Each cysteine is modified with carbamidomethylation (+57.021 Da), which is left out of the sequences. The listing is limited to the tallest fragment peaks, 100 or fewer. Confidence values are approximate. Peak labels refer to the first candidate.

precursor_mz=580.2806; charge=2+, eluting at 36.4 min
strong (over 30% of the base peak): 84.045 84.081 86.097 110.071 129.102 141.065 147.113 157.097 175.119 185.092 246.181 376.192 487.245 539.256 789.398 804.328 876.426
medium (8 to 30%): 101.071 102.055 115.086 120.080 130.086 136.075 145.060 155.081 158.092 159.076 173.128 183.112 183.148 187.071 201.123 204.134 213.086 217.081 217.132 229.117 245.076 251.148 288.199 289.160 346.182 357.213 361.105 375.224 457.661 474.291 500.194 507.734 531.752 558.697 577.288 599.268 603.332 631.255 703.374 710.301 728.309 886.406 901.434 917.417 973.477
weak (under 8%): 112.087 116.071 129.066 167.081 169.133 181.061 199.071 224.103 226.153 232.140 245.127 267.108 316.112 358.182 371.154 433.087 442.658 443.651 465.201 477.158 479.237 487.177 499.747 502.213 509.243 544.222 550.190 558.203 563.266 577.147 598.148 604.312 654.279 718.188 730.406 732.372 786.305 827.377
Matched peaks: 84.045 (Imm-E-H2O); 84.081 (Imm-K-NH3); 102.055 (Imm-E); 129.102 (y1-H2O+); 130.086 (y1-NH3+); 147.113 (y1+); 159.076 (a2+); 187.071 (b2+); 246.181 (y2+); 316.112 (internal GEE); 357.213 (y3-H2O+); 358.182 (y6-NH3++); 371.154 (b4+); 375.224 (y3+); 474.291 (y4+); 487.245 (y9++); 500.194 (internal PSGEE); 599.268 (internal PSGEEV); 603.332 (y5+); 732.372 (y6+); 789.398 (y7+); 876.426 (y8+); 973.477 (y9+)
Possible peptides:
1. ADPSGEEVEVK (confidence 0.90)
Mods: none
Calculated monoisotopic mass: 1158.5404 Da
Explained intensity: 42%
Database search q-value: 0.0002
Protein match: cAMP-dependent protein kinase type II regulatory subunit (MEDL_45752, A0A8S3THE1)
Residues: 290-300
Species: Mytilus edulis
Measured neutral mass: 1158.547 Da

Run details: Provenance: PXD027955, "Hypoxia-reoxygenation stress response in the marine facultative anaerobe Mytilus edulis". The sample comes from Mytilus edulis. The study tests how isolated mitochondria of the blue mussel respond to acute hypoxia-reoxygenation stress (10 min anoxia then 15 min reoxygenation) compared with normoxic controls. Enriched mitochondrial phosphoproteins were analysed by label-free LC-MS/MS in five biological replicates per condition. Experimental condition: material: digestive gland mitochondria; extract: phosphoprotein enrichment; treatment: normoxic control. The digesting enzyme was trypsin. Data acquired on Q Exactive.